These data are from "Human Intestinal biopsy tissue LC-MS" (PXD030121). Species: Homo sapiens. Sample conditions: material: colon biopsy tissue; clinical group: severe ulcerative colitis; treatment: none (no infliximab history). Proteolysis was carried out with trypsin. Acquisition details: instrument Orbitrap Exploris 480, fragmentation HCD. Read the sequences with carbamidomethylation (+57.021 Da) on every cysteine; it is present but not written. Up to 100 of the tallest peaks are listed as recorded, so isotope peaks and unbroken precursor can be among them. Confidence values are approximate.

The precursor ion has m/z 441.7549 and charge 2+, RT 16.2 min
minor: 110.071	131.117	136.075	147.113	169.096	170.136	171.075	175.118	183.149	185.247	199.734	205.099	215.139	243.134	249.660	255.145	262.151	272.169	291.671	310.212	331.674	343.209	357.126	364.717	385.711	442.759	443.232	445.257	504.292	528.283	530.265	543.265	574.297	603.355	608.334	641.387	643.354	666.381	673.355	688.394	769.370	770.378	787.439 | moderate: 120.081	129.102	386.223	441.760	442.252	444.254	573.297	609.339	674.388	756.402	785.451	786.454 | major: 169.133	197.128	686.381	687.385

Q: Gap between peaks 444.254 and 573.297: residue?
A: Between the peaks lies a gap of 129.043, matching glutamate (E), for which the residue mass is 129.043.

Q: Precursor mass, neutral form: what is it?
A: Subtract 1.00728 from the m/z and multiply the result by 2: 881.495 Da.

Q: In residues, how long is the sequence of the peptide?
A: Peptide length = 8 residues.

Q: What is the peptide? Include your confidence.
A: PVLETAPR
How sure: very strong, 99%

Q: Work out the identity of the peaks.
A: y6 = 686.381 | a2 = 169.133 | y6 M+1 = 687.385 | b2 = 197.128 | y5 = 573.297 | y7 = 785.451 | y4 = 444.254 | y7 M+1 = 786.454 | y2-NH3 = 255.145 | y5 M+1 = 574.297 | b3 = 310.212 | y1 = 175.118 | a2 M+1 = 170.136 | y4 M+1 = 445.257 | internal LE-CO = 215.139 | y6 M+2 = 688.394 | y2 = 272.169 | internal AP = 169.096 | y3 = 343.209 | internal LE = 243.134